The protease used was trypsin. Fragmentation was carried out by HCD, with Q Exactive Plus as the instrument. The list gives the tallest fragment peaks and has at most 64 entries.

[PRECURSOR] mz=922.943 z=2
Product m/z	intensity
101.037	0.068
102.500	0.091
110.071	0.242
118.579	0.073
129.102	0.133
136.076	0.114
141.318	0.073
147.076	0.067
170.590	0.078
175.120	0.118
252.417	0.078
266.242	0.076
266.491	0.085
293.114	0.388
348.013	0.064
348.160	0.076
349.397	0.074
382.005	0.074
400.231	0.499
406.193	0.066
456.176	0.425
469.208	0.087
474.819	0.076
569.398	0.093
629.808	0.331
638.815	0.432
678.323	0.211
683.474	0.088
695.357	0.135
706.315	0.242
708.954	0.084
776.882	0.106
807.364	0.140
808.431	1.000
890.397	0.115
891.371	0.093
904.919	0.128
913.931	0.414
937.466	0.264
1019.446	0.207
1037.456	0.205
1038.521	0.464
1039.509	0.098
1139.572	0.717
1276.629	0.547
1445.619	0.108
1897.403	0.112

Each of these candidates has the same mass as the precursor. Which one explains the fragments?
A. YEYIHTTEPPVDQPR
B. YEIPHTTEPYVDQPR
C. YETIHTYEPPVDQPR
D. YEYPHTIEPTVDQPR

Option A, YEYIHTTEPPVDQPR.

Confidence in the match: confident, 99%
Peak annotations:
- Imm-H, 110.07
- Imm-Y, 136.08
- y1, 175.12
- b2, 293.11
- y3, 400.23
- b3, 456.18
- y11-H2O++, 629.81
- y11++, 638.82
- a5, 678.32
- y12++, 695.36
- b5, 706.32
- y13++, 776.88
- b6, 807.36
- y7, 808.43
- b7-H2O, 890.40
- precursor-H2O++, 913.93
- y8, 937.47
- b8-H2O, 1019.45
- b8, 1037.46
- y9, 1038.52
- y10, 1139.57
- y11, 1276.63